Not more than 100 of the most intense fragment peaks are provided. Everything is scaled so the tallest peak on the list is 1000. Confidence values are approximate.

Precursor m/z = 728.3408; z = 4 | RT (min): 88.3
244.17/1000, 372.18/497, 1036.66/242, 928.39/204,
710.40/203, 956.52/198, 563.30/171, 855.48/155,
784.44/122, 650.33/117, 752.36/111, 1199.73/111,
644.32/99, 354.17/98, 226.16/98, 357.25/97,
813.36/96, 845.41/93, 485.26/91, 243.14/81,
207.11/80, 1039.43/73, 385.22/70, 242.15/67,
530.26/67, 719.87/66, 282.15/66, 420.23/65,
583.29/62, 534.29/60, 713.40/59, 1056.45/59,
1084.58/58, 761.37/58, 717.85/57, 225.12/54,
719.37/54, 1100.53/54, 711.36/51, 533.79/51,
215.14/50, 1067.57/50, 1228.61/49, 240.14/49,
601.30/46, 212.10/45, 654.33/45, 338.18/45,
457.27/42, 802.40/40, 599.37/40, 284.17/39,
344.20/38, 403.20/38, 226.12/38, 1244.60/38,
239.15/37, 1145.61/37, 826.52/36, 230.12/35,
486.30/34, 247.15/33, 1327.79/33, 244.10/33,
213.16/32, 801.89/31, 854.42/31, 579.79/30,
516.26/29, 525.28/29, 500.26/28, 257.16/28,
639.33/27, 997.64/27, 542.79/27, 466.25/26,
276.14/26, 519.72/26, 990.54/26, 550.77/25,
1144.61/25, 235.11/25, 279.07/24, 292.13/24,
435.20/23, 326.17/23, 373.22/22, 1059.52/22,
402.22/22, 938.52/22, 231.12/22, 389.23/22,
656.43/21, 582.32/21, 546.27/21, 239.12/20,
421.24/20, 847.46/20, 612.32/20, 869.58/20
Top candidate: AIVM(+15.99)AHAPDHVEFSVSFQDM(+31.99)SPQYR
Confidence: 0.75
Runners-up: AIVMAH(+15.99)APDHVEFSVSFQDM(+31.99)SPQYR (0.10)
Precursor neutral mass: 2909.334 Da
Fragment assignments, taking the likeliest candidate:
338.18  y2
466.25  y3
563.30  y4
282.15  y4++
650.33  y5
813.36  y6
928.39  y7
1056.45  y8
639.33  b6
1059.52  b10
530.26  b10++
579.79  b11++
644.32  b12++
717.85  b13++
761.37  b14++
854.42  b16++
546.27  y4-NH3
1039.43  y8-NH3
519.72  y8-H2O++
752.36  b14-H2O++
801.89  b15-H2O++
845.41  b16-H2O++
802.40  b15-H2O++ 13C

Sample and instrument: The material is from Bombyx mori. Sample details: material: whole animal; time: egg, freshly laid (white); stage: egg. Digestion enzyme: trypsin. Fragment spectra were generated by HCD and measured on Orbitrap Exploris 480.